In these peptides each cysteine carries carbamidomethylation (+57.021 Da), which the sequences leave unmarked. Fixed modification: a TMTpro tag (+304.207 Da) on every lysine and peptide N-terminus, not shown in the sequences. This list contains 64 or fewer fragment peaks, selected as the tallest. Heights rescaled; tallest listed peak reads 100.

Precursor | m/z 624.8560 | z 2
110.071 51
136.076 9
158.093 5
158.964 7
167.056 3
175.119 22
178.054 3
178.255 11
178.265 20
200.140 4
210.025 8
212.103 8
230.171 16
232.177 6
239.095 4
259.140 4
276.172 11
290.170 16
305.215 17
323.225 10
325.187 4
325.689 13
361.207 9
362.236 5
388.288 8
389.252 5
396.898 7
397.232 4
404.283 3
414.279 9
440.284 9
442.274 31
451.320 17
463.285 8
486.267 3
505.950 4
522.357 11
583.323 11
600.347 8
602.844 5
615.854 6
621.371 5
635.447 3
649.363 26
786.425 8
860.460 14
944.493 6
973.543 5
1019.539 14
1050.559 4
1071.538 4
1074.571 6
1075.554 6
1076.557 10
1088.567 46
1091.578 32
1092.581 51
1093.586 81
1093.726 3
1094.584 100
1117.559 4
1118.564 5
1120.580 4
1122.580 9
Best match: GTWPNITR
Confidence: near certain, 99%
Elemental formula: C50[13C]7H90N14[15N]2O15; Backbone bonds with an ion: 6 of 7; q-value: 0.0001; Taxon: Mus musculus; Precursor neutral mass: 1247.697 Da
Fragment annotation: y1 = 175.12 | y3 = 389.25 | y5 = 600.35 | y6 = 786.43 | b1 = 362.24 | b2 = 463.29 | b3 = 649.36 | b5 = 860.46 | b6 = 973.54 | y1-NH3 = 158.09 | y2-NH3 = 259.14 | y4-NH3 = 486.27 | y5-NH3 = 583.32 | a3 = 621.37 | p-H2O^2 = 615.85 | cleaved tag = 305.22

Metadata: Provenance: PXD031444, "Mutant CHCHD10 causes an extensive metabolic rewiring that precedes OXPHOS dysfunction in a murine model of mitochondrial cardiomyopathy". The sample originates from Mus musculus. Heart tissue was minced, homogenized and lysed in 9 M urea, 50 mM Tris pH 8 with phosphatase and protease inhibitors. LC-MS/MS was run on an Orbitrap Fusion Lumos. Proteins were subjected to digestion with trypsin. Fragmentation: HCD; instrument: Orbitrap Fusion Lumos.